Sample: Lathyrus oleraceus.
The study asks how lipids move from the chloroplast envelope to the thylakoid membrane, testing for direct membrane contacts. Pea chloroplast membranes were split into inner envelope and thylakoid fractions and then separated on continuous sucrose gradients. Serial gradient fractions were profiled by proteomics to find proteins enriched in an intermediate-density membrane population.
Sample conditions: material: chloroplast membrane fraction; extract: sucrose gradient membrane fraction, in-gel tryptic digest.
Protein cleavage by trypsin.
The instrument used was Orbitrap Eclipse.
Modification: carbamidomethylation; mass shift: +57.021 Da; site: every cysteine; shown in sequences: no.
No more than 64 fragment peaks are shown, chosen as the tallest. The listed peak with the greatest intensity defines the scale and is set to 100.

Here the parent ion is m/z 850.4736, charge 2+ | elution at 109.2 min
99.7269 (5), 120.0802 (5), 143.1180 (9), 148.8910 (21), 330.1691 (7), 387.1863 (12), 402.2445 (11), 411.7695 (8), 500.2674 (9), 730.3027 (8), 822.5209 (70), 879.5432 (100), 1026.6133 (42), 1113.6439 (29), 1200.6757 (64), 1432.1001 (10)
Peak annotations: 120.0802 immonium F, 143.1180 a_2, 330.1691 internal LTD, 387.1863 b_4, 402.2445 y_3, 500.2674 b_5, 822.5209 y_7, 879.5432 y_8, 1026.6133 y_9, 1113.6439 y_10, 1200.6757 y_11
Rank 1: GLTDLSSFGPPLLNLR - 0.90
Modifications: none; Molecular formula: C77H126N20O23; Monoisotopic mass: 1698.9305 Da; Bonds covered: 7 of 15; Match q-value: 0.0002; From protein: Uncharacterized protein (KIW84_050406, A0A9D5AC14); Position in protein: 188-203; Species: Pisum sativum; Order not fixed by the main ion series: G1-D4, P10-L13, N14-R16